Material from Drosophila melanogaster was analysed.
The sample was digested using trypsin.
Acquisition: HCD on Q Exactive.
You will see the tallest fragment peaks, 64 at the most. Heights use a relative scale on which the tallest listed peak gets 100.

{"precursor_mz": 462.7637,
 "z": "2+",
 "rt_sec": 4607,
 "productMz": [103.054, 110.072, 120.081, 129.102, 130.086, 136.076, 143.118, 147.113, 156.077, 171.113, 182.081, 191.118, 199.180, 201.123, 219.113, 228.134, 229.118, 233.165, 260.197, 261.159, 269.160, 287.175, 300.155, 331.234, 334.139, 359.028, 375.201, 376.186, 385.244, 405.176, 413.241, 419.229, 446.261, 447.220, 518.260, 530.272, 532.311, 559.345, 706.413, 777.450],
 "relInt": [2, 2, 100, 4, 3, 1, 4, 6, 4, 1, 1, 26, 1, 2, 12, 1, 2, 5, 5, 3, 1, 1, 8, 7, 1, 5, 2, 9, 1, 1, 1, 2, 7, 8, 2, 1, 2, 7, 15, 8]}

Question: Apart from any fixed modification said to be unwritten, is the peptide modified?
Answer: The answer is no.

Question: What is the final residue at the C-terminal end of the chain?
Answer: Lysine, written K.

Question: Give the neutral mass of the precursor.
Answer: 923.513 Da. Working: subtract the proton mass 1.00728 from the m/z, then multiply by 2.

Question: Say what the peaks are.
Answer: 147.113 is y1 +K, 260.197 is y2 +L, 331.234 is y3 +A, 446.261 is y4 +D, 559.345 is y5 +L, 706.413 is y6 +F, 777.450 is y7 +A, 219.113 is b2 +FA, 129.102 is y1-H2O, 130.086 is y1-NH3, 191.118 is a2, 201.123 is internal LD-CO, 229.118 is internal LD, 233.165 is internal FL-CO, 261.159 is internal FL, 300.155 is internal LDA, 376.186 is internal FLD, 413.241 is internal LDAL, 447.220 is internal AFLD, 120.081 is imm F

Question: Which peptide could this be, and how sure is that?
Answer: FAFLDALK (99%)

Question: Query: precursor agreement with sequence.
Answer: Using the theoretical m/z of 462.7631, one obtains an error of +1.3 ppm.

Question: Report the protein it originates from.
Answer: ATPase family AAA domain-containing protein 3A homolog (bor, Q9VEX6), residues 297 to 304.

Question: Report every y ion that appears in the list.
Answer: y1, y2, y3, y4, y5, y6 and y7.

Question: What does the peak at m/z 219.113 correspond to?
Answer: The peak at m/z 219.113 is b2: the first 2 residues (FA), charge 1+.